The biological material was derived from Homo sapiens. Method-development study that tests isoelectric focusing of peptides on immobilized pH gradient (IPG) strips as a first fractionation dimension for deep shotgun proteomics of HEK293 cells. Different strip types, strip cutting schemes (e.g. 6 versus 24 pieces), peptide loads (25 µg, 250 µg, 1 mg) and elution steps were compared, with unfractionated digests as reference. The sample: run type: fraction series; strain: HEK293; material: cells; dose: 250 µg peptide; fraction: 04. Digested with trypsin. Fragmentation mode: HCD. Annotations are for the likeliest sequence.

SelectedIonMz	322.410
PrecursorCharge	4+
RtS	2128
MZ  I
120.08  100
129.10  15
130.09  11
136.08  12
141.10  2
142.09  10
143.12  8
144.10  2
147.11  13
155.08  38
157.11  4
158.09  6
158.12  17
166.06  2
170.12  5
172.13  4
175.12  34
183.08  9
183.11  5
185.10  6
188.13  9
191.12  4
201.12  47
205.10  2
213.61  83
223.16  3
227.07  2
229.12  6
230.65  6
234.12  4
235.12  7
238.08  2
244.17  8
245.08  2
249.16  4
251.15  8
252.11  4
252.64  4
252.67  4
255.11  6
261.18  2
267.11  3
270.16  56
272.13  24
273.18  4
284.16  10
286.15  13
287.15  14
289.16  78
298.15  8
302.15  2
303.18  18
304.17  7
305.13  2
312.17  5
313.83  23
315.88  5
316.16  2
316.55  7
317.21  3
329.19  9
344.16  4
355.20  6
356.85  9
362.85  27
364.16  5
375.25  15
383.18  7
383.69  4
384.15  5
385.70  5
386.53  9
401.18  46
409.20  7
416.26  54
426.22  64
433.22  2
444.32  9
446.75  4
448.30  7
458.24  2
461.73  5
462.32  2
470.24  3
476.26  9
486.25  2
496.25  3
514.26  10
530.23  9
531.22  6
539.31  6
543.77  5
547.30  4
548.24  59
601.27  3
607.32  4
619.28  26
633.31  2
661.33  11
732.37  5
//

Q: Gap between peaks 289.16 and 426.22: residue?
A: The residue matching the gap of 137.06 is histidine (H), residue mass 137.06.

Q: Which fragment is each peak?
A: 120.08 F immonium, 157.11 y1-H2O, 158.09 y1-NH3, 175.12 y1, 183.08 b2-H2O, 201.12 int. DL-CO, 205.10 y3-NH3^2, 213.61 y3^2, 223.16 int. LH-CO, 227.07 int. ED-H2O, 229.12 int. DL, 245.08 int. ED, 251.15 int. LH, 252.11 int. HN, 270.16 y4^2, 272.13 y2-NH3, 286.15 int. RE, 289.16 y2, 313.83 y7^3, 362.85 y8^3, 386.53 y9^3, 401.18 int. RED, 409.20 y3-NH3, 426.22 y3, 433.22 int. FRE, 461.73 y7-NH3^2, 470.24 y7^2, 486.25 b4-H2O, 514.26 int. REDL, 539.31 y4, 543.77 y8^2, 548.24 b9-NH3^2

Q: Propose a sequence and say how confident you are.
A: EAFREDLHNR (99%)

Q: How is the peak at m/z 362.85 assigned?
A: It is y8^3 at m/z 362.85: the last 8 residues (FREDLHNR), charge 3+.

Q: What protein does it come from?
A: Poly [ADP-ribose] polymerase 2 (PARP2, Q9UGN5), residues 414 to 423.

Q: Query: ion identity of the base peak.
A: At m/z 120.08: F immonium, corresponding to the immonium ion of phenylalanine.

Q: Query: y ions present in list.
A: y1, y2, y3, y4, y7, y8 and y9.